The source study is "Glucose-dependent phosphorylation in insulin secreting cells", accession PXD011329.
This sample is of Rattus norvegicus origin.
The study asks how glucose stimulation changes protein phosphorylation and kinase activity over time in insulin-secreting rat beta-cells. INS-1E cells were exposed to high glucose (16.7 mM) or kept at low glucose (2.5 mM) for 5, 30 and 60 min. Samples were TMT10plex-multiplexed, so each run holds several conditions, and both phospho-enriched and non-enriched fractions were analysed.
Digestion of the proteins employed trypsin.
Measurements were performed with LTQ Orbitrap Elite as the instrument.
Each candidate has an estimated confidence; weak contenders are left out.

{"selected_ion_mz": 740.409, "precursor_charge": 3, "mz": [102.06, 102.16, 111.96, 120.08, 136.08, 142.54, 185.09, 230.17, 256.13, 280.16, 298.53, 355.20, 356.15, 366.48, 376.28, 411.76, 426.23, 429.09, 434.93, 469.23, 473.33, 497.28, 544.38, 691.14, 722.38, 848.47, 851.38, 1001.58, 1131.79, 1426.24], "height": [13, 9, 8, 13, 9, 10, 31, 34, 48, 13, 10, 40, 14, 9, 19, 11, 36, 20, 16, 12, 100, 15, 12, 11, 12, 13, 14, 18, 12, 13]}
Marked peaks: y1 376.28 | y2 473.33 | b2 185.09 | b3 256.13 | b4 355.20 | b5 426.23 | b6 497.28 | int PEE 356.15 | int PEEL 469.23 | whole tag 230.17
Candidates:
1) [+42.0106]-AAAVAAAGAGEPLSPEELVPK[+229.1629] 0.90
Modifications: acetylation on the N-terminus and a TMT 6/10/11-plex tag on K21; Formula: C96[13C]4H164N23[15N]O32; Bond coverage: 7 of 20; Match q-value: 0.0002; Protein match: Mitochondrial import receptor subunit TOM22 homolog (Tomm22, Q75Q41); Location: 2-22